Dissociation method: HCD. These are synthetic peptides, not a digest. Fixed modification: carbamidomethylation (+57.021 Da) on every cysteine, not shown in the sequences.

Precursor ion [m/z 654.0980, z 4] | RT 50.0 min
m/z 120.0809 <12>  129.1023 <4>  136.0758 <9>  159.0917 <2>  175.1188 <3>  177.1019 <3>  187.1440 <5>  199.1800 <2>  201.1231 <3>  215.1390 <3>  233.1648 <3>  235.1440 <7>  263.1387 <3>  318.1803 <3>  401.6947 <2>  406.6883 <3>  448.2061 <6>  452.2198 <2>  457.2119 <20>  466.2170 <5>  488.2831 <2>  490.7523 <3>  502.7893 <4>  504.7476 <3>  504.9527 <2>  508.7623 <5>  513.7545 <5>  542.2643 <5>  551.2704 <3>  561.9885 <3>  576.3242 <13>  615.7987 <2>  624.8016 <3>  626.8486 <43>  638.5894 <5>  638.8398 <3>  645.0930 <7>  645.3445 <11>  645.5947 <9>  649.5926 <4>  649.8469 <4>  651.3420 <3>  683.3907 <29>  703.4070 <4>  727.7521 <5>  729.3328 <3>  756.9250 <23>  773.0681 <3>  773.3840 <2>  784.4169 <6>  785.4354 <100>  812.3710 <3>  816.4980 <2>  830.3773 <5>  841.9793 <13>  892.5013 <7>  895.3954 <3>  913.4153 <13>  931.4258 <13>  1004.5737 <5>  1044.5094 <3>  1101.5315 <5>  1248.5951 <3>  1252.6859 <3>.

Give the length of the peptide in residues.
The peptide has 24 residues.

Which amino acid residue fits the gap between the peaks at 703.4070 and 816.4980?
Delta = 113.0910; match: leucine or isoleucine (L/I) (residue mass 113.0841).

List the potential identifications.
  YVGHSQGTTIGFITFSTISKIAER: high

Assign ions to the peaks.
y1	175.1188
y4	488.2831
y6	703.4070
y6 3+	235.1440
y7	816.4980
y9	1004.5737
y9 2+	502.7893
y10 2+	576.3242
y11	1252.6859
y11 2+	626.8486
y12 2+	683.3907
y13 2+	756.9250
y13 3+	504.9527
y14 2+	785.4354
y15 2+	841.9793
y16 2+	892.5013
y22 3+	784.4169
b2	263.1387
b7	729.3328
b8	830.3773
b9	931.4258
b9 2+	466.2170
b10	1044.5094
b11	1101.5315
b11 2+	551.2704
b12	1248.5951
b12 2+	624.8016
b8-H2O	812.3710
b8-H2O 2+	406.6883
b9-H2O	913.4153
b10-H2O 2+	513.7545
b11-H2O 2+	542.2643
b12-H2O 2+	615.7987
prec-H2O 4+	649.5926
prec-NH3 4+	649.8469
int. TI-CO	187.1440
int. IS	201.1231
int. TI	215.1390
int. IGF	318.1803
imm F	120.0809
imm Y	136.0758